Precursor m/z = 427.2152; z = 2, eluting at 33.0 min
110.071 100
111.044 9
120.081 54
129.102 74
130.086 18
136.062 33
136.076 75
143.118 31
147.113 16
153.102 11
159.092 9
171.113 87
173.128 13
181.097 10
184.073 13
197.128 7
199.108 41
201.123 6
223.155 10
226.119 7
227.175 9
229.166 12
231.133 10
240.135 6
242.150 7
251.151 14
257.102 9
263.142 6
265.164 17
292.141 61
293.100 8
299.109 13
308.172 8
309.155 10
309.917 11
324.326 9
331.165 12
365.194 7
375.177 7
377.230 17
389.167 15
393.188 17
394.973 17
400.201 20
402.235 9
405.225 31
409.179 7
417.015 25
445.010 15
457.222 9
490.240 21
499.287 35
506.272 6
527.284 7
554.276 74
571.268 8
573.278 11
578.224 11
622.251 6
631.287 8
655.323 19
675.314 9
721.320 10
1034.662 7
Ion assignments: y2 +IM 263.142, y3 +H 400.201, y4 +G 457.222, y5 +P 554.276, y6 +T 655.323, b2 +TP 199.108, b2-18 181.097, b6-18 573.278, a2 171.113, int. PGH 292.141, int. GHI 308.172, int. TPGH 393.188, int. PGHI 405.225, int. PTPGH 490.240, imm H 110.071
Proposed peptide: TPTPGHIM [near certain]
Modifications: none; Elemental formula: C37H60N10O11S; Theoretical neutral mass: 852.4164 Da; Mass error: -0.6 ppm; Intensity explained: 40%; Backbone bonds with an ion: 5 of 7; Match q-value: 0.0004; Organism: Homo sapiens; Measured neutral mass: 852.416 Da

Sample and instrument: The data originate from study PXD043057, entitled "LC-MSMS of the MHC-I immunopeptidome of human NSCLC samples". Species: Homo sapiens. Protease: none. Instrument = orbitrap.